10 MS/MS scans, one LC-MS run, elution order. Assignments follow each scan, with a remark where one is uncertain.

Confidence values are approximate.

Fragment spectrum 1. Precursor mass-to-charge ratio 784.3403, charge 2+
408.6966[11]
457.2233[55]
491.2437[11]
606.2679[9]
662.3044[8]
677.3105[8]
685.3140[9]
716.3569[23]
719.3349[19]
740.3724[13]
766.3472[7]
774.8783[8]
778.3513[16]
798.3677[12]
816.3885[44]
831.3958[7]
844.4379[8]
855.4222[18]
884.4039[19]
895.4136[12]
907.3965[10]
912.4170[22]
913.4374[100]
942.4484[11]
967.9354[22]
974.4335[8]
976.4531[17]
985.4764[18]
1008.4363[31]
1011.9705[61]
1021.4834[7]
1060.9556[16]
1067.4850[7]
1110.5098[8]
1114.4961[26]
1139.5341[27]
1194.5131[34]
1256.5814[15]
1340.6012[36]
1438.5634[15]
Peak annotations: y5 = 491.24; y6 +D = 606.27; b6 = 662.30
Possible peptides:
  KSQNGM[+15.9949]ENGDAGSEK (tentative)
Observed mass: 1566.666 Da

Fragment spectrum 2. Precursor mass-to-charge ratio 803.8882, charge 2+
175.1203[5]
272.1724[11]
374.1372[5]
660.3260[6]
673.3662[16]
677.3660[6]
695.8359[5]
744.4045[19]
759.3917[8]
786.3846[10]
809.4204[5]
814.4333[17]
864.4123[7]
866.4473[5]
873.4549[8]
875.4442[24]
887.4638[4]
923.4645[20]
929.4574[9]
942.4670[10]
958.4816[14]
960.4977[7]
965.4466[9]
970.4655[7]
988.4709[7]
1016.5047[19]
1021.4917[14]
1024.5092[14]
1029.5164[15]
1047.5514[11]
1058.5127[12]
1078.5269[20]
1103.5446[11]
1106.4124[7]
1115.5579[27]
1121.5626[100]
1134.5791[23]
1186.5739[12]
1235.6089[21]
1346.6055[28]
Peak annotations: y1 +R = 175.12; y9 = 960.50; y10 +S = 1047.55; y11 +S = 1134.58; b3 +[+42.0106]-MEA = 374.14; y10-18 = 1029.52
Possible peptides:
  [+42.0106]-MEAVSSSSDGLPTKR (fair)
Observed mass: 1605.762 Da

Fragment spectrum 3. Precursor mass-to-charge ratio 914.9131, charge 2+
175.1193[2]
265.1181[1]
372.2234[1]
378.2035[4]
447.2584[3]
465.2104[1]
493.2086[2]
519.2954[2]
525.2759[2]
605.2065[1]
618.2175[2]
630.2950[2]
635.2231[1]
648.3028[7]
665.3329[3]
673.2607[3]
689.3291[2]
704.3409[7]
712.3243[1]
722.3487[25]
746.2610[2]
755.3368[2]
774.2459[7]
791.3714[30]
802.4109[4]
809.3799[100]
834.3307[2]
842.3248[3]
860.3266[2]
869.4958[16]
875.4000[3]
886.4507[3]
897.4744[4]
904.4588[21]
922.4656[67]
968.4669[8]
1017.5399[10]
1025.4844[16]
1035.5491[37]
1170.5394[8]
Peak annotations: no ion series assigned
Possible peptides: unknown
Observed mass: 1827.812 Da

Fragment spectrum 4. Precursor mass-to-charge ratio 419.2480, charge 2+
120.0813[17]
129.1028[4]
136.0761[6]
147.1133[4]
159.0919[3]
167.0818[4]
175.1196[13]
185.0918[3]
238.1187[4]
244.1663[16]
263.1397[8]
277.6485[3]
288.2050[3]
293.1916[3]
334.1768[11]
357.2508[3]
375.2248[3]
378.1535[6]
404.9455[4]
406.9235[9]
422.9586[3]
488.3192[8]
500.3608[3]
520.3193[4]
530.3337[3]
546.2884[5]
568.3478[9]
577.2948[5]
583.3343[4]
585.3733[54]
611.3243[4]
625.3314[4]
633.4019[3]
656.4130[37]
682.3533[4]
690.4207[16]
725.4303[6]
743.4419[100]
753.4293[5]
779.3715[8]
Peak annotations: y1 +K = 147.11; y2 +P = 244.17; y3 +L = 357.25; y4 +Y = 520.32; y5 +L = 633.40; y6 +G = 690.42; y1-18 = 129.10; immonium F = 120.08; immonium Y = 136.08
Possible peptides:
  FGLYLPK (good)
Molecular formula: C43H64N8O9; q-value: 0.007; Source protein: Electrogenic aspartate/glutamate antiporter SLC25A12, mitochondrial (SLC25A12, O75746); Observed mass: 836.481 Da

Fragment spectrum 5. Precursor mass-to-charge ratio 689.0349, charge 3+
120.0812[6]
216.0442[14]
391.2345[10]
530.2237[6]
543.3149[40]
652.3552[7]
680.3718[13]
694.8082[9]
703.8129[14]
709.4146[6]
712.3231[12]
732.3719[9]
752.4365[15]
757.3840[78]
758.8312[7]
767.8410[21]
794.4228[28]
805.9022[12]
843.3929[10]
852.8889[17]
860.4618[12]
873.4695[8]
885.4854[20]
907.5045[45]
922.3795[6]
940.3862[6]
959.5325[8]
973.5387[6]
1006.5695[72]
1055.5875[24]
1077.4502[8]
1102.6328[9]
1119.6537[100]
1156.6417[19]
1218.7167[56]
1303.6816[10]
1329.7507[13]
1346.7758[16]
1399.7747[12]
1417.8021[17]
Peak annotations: no ion series assigned
Possible peptides: unknown
Observed mass: 2064.083 Da
Part of the spectrum fits: GC[+57.0215]ATFLAQVIVLNHPGEIK/3 at m/z 689.71, with y5 = 543.31; y6 = 680.37; y8 = 907.50; y9 = 1006.57; y10 = 1119.65; y11 = 1218.72; y12 = 1346.78

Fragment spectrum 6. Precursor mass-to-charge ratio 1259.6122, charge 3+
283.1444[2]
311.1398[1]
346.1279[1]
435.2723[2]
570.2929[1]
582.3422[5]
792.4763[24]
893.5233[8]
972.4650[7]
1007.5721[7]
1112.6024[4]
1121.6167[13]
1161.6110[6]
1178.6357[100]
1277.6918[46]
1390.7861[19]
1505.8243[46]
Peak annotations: no ion series assigned
Possible peptides: unassigned
Observed mass: 3775.815 Da
Part of the spectrum fits: FYTEDGNWDLVGNNTPIFFIR/2 at m/z 1259.61, with b2 = 311.14; y3 = 435.27; y4 = 582.34; y6 = 792.48; y7 = 893.52; y8 = 1007.57; y9 = 1121.62; y10 = 1178.64; y11 = 1277.69; y12 = 1390.79

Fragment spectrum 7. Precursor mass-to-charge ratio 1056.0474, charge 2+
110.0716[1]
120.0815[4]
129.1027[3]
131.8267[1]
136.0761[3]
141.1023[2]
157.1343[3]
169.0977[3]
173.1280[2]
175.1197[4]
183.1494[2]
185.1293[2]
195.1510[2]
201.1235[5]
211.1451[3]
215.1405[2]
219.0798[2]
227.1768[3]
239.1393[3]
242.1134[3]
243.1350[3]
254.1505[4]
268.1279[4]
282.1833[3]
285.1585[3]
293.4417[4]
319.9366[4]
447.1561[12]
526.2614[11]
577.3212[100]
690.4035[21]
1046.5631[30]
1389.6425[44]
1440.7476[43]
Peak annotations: no ion series assigned
Possible peptides: unassigned
Observed mass: 2110.080 Da

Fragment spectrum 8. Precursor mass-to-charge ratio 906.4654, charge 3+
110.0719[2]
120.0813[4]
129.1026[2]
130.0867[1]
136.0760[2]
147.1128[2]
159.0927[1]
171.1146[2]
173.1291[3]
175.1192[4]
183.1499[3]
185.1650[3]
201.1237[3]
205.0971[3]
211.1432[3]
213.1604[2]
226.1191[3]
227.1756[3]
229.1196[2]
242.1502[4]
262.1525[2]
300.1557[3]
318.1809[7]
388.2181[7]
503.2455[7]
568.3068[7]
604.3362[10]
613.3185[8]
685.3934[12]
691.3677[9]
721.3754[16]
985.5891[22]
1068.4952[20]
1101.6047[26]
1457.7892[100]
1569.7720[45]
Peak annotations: no ion series assigned
Possible peptides: unknown
Observed mass: 2716.374 Da

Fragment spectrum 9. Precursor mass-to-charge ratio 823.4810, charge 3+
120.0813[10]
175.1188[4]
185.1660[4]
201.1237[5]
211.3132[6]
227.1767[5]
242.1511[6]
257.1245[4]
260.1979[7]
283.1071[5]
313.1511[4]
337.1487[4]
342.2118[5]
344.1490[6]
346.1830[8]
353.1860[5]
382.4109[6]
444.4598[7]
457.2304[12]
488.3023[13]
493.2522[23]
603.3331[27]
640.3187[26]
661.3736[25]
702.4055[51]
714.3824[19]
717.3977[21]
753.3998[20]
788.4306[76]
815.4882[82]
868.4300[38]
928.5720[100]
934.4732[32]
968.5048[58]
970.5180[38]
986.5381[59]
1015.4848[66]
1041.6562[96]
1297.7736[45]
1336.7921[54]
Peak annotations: no ion series assigned
Possible peptides: unassigned
Observed mass: 2467.421 Da
Part of the spectrum fits: KQM[+15.9949]LSIAPTLAQQLLLVDEVLK/3 at m/z 823.15, with y2 = 260.20; y5 = 603.33; y6 = 702.41; b6 = 717.40; b7 = 788.43; y7 = 815.49; y8 = 928.57; b9 = 986.54; y9 = 1041.66; y11 = 1297.77

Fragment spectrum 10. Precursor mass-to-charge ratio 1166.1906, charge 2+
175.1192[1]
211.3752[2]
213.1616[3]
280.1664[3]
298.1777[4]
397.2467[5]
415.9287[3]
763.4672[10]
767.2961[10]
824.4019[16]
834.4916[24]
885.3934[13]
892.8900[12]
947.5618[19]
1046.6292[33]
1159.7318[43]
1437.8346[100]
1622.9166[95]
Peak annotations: y1 +R = 175.12; y7 = 834.49; y8 +L = 947.56; y9 +V = 1046.63; y10 +L = 1159.73; y12 +FM = 1437.83; y14 +NA = 1622.92; b2 +LV = 213.16; internal-PSI-18 = 280.17; internal-PSI = 298.18; internal-VPSI = 397.25
Possible peptides:
  LVVPSIVNAFMLVLANVVLYR picked at isotope +1 (good)
Molecular formula: C111H184N26O26S; Observed mass: 2330.367 Da (M+1 peak)

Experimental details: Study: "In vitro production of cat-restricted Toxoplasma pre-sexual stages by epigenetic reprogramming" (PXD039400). Species in the dataset: Homo sapiens and Toxoplasma gondii RH. Digested with trypsin. The instrument in this experiment was Q Exactive HF.